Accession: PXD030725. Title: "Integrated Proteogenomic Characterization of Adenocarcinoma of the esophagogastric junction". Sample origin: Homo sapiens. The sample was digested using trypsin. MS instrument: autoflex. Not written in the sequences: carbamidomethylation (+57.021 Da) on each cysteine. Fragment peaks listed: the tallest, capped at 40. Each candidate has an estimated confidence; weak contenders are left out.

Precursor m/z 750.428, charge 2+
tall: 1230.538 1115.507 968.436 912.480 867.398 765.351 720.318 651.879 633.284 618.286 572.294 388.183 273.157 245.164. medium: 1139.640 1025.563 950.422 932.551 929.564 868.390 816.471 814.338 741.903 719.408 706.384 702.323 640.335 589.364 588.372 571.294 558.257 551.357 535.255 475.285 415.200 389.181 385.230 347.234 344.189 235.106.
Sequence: M[Oxidation]S[Dehydrated]LLQLVEILQSK, probability 0.30
Observed mass: 1498.841 Da
What each peak is:
912.48 b8
929.56 y8
1025.56 b9
588.37 y5
816.47 y7
344.19 y3-H2O
475.29 y4
741.90 precursor-NH3²⁺
571.29 b5